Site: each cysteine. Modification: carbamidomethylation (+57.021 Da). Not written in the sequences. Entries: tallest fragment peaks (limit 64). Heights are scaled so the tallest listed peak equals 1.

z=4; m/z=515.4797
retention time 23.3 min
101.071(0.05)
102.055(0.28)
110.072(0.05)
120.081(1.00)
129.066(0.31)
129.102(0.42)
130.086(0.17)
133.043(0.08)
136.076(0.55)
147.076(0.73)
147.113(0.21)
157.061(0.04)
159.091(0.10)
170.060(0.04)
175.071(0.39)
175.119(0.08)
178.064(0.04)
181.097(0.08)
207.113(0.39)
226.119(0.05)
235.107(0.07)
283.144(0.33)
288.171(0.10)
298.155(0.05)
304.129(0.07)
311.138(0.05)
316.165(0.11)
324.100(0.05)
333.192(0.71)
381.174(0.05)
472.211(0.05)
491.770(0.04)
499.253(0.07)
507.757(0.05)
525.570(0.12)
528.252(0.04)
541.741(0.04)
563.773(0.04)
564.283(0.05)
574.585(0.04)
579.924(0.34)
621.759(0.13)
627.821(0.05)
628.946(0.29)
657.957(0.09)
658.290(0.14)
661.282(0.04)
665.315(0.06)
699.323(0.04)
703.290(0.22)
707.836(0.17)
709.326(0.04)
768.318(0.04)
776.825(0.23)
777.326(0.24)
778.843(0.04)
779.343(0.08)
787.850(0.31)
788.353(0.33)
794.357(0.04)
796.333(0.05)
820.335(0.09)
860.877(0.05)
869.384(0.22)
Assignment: SSFYCCKEHQRQDWK (very strong)
Modified residues: only the fixed ones; Formula: C88H127N27O27S2; Theoretical neutral mass: 2057.8836 Da; Precursor mass error: +2.9 ppm; Matched intensity: 79%; Bonds covered: 10 of 14; Organism: Homo sapiens; Observed mass: 2057.890 Da; Stretches of unproven order: H9-D13
Assignments:
imm Q 101.071
imm E 102.055
imm H 110.072
imm F 120.081
y1-H2O 129.102
y1-NH3 130.086
imm C(cam) 133.043
imm Y 136.076
a2 147.076
y1 147.113
b2-H2O 157.061
imm W 159.091
b2 175.071
SF-CO internal 207.113
SF internal 235.107
FY-CO internal 283.144
b3-H2O 304.129
FY internal 311.138
y2-NH3 316.165
YC internal 324.100
y2 333.192
y7^2 499.253
y11^3 525.570
QRQD internal 528.252
y8^2 563.773
y12^3 579.924
y9^2 627.821
y13^3 628.946
y14^3 657.957
y14^3 iso1 658.290
y10-NH3^2 699.323
y10^2 707.836
y11-H2O^2 778.843
y11-NH3^2 779.343
y11^2 787.850
y11^2 iso1 788.353
y12-NH3^2 860.877
y12^2 869.384

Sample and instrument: The origin of the sample is Homo sapiens. Sample details: strain: HEK293T; medium: DMEM with 10% fetal calf serum and 2 mM glutamine; method: Q Exactive, HCD, label-free. Enzyme: trypsin. Precursor fragmentation: HCD.